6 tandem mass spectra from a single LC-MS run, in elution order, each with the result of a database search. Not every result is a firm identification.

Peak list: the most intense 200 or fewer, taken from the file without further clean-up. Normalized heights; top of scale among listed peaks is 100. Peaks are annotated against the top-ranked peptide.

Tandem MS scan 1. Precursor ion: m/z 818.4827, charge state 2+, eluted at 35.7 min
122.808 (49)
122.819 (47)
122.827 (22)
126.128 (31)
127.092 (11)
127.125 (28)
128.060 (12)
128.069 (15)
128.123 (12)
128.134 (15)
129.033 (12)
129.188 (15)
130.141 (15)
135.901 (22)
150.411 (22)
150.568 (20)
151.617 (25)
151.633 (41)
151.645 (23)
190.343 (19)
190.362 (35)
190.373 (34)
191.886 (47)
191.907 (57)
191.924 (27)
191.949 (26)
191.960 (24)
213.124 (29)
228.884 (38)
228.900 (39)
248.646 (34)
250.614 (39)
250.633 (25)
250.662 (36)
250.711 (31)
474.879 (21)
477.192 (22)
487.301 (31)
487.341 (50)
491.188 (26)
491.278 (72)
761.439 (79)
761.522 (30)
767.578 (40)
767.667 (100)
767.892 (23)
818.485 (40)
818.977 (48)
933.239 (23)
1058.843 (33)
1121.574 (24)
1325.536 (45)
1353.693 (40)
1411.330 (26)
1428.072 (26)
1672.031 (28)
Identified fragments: no ion series assigned
Plausible peptides: no confident match

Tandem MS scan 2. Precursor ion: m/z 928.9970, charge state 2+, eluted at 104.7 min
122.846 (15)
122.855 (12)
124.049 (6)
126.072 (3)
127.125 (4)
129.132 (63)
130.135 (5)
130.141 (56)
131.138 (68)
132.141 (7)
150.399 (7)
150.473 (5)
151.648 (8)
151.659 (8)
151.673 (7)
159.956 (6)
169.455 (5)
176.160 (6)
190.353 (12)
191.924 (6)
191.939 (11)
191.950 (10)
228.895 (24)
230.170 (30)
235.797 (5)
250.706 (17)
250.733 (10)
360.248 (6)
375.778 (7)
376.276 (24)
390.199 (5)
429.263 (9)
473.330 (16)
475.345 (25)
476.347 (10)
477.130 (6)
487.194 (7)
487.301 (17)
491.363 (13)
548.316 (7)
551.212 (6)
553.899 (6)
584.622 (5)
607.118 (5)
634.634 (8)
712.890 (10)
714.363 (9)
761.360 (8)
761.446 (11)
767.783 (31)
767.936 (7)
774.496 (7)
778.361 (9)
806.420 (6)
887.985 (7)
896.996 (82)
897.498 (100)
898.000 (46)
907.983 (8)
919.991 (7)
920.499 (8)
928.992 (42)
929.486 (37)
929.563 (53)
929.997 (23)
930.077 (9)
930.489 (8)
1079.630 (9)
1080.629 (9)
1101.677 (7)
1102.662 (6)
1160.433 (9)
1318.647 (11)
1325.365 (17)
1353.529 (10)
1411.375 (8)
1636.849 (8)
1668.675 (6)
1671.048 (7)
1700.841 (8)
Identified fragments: 376.276 is y1 +K(+229.16) | 475.345 is y2 +V | 774.496 is y5 +LAD | 1079.630 is y8 +GFT | 778.361 is b5 | 714.363 is b5-CH4SO | 1318.647 is b11-CH4SO | 896.996 is precursor-CH4SO++ | 919.991 is precursor-H2O++ | 928.992 is precursor++ | 230.170 is whole tag | 127.125 is reporter | 129.132 is reporter | 130.135 is reporter | 130.141 is reporter | 131.138 is reporter | 132.141 is reporter 13C | 476.347 is y2 13C | 897.498 is precursor-CH4SO++ 13C | 898.000 is precursor-CH4SO++ 13C2 | 920.499 is precursor-H2O++ 13C | 929.486 is precursor++ 13C | 1080.629 is y8 13C
Plausible peptides:
1. (+229.16)-SQM(+15.99)ADGFTLADVK(+229.16) (more likely than not)

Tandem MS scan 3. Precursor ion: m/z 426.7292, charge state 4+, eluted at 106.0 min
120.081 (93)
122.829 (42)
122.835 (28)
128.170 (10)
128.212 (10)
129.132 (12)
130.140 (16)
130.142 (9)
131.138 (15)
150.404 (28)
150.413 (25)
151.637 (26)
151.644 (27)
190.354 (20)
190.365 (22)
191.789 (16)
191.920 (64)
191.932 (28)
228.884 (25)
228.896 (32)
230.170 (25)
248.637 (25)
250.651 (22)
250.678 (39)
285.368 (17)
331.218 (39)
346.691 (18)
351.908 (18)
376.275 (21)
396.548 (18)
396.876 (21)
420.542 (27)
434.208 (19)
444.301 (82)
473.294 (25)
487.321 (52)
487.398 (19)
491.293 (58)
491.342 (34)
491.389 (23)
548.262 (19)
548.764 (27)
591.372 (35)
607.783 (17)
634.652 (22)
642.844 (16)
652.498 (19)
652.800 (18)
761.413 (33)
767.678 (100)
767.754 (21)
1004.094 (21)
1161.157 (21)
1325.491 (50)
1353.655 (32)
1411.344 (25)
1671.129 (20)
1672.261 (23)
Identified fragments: no ion series assigned
Plausible peptides: no reliable match

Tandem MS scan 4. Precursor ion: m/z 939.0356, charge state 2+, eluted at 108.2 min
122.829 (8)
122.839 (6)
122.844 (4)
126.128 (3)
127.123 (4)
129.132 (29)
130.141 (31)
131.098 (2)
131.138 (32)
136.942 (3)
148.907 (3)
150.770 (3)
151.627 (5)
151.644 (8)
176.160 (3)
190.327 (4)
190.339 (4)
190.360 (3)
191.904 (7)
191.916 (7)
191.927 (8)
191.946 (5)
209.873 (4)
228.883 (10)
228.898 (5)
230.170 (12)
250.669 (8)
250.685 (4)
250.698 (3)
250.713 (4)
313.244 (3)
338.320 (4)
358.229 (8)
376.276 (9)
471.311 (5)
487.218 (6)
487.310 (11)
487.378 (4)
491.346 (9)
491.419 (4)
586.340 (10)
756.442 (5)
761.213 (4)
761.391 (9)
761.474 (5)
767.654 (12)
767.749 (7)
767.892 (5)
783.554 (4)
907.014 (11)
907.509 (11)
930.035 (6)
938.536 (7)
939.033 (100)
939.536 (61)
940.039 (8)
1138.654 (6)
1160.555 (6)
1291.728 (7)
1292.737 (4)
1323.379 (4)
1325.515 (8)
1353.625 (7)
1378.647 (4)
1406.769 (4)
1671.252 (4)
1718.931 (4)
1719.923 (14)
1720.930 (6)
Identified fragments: 376.276 is y1 +K(+229.16) | 1291.728 is y10 | 1406.769 is y11 +D | 358.229 is b1 +(+229.16)-Q | 471.311 is b2 +L | 586.340 is b3 +D | 756.442 is b5 +GL | 930.035 is precursor-H2O++ | 939.033 is precursor++ | 230.170 is whole tag | 126.128 is reporter | 127.123 is reporter | 129.132 is reporter | 130.141 is reporter | 131.138 is reporter | 939.536 is precursor++ 13C | 940.039 is precursor++ 13C2 | 1292.737 is y10 13C
Plausible peptides:
1. (+229.16)-QLDGLTIETAETK(+229.16) (about even)

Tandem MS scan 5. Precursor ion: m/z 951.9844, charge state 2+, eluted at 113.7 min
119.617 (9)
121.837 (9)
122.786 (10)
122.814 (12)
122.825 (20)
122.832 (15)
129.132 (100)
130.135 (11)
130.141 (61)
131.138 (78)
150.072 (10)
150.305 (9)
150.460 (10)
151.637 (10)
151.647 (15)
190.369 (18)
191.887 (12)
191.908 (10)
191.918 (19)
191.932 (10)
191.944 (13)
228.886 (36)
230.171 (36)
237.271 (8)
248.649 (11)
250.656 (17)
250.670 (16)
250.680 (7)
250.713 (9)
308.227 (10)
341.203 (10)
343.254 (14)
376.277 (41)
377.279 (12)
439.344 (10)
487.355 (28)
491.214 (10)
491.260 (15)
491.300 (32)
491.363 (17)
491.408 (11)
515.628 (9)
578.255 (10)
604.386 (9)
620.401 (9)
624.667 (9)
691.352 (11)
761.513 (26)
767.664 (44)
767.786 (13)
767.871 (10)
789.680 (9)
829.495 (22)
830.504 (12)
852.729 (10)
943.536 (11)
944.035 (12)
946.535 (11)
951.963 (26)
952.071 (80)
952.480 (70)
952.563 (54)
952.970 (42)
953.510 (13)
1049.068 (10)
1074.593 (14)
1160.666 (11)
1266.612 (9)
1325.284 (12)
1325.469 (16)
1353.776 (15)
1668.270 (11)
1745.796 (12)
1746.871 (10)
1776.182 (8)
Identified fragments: no ion series assigned
Plausible peptides: unassigned

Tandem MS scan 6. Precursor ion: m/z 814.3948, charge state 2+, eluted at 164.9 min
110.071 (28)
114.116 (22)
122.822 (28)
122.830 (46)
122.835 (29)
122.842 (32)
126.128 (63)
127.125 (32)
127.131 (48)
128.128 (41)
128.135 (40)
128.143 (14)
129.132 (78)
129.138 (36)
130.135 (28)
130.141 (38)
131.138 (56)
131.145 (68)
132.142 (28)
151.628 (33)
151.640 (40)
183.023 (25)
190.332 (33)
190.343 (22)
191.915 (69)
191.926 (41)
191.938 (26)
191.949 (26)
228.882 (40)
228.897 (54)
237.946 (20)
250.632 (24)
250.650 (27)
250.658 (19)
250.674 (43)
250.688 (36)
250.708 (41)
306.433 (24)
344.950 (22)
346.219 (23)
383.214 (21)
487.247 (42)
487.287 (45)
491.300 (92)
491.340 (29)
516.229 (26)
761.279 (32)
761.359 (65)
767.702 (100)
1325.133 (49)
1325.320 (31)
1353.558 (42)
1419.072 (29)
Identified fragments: no ion series assigned
Plausible peptides: no reliable match

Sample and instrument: The sample material stems from Lacticaseibacillus rhamnosus. The study compares the proteomes of naturally secreted extracellular vesicles (EVs) and artificially generated cell-derived vesicles (CDVs) from a water kefir isolate of Lactobacillus rhamnosus. The vesicle types were also compared in antioxidant and anti-inflammatory cell assays. Six samples were TMT 6-plex labelled and pooled into one LC-MS/MS run. Sample details: strain: BS-Pro-8 (KCTC 15876BP); material: bacterial vesicles (extracellular vesicles and cell-derived vesicles, pooled); method: TMT 6-plex, nano-LC C18, Orbitrap Exploris 480; tmt channels: extracellular vesicles and cell-derived vesicles. The enzyme used for digestion was trypsin. How were the ions fragmented? By HCD.